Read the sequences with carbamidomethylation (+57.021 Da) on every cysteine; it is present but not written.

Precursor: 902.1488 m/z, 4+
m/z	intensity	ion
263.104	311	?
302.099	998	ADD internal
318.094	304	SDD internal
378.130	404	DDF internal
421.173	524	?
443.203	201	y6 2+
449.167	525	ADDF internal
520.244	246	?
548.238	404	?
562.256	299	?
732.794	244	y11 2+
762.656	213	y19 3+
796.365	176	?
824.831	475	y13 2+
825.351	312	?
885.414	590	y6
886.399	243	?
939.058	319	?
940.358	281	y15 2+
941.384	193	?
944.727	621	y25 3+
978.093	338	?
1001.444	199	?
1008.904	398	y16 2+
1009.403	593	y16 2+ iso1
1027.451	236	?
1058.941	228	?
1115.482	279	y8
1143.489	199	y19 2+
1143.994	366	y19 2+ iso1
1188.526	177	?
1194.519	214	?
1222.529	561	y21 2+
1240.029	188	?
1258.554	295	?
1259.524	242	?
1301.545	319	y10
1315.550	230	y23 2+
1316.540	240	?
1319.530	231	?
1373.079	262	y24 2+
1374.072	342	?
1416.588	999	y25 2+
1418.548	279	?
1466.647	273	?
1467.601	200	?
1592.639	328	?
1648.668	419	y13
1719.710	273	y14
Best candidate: IIADDFVSDDAGTGIVHCAPSYGEDDYRVCCK (prob. 0.90)
Theoretical neutral mass: 3604.5545 Da | Error: +3.2 ppm | Cleavages seen: 13 of 31 | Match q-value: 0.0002 | Precursor neutral mass: 3604.566 Da | Residues whose order the peaks leave open: I1-V7, D10-A11, G12-T13, G14-V16, P20-S21, G23-E24, Y27-K32

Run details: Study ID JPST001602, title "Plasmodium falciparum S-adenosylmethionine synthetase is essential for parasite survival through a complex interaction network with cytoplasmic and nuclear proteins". The peptides come from proteins digested with trypsin. The data were collected using HCD fragmentation.